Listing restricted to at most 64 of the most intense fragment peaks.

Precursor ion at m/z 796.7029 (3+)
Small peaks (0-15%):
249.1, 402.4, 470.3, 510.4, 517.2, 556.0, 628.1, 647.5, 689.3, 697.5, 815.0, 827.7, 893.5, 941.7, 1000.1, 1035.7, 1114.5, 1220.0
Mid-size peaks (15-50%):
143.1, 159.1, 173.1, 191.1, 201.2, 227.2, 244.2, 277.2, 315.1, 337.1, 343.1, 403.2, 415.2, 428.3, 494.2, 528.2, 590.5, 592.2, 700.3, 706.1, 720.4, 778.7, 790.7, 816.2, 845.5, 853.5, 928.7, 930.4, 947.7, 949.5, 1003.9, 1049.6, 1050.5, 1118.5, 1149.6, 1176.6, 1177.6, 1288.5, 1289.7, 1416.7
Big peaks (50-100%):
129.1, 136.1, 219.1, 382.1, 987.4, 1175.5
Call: SMYIWQYQLGMGSESVLHCR (0.99)
PTMs: none
Formula: C105H158N28O30S3
Precursor mass error: +0.3 ppm
Bonds covered: 11 of 19
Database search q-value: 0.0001
Neutral mass: 2387.087 Da
Residues whose order the peaks leave open: S1-M2, W5-Y7, S13-V16, H18-R20
Peak labels:
Imm-Y 136.1
Imm-W 159.1
a2 191.1
b2 219.1
b3 382.1
y3 415.2
y4 528.2
y15-H2O++ 845.5
y8 930.4
y16++ 947.7
y9 987.4
y17++ 1003.9
y10 1118.5
y11 1175.5
y11 13C 1176.6
y12 1288.5
y13 1416.7

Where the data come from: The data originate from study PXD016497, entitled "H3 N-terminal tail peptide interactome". The sample analysed here came from Xenopus laevis. Sample details: material: egg extract; extract: biotinylated H3.3 N-terminal tail peptide pull-down, streptavidin beads. The peptides result from digestion with trypsin. Peptides were fragmented with HCD and the spectra were recorded on Orbitrap Fusion. Fragment masses are of low resolution, good to about 0.5 m/z.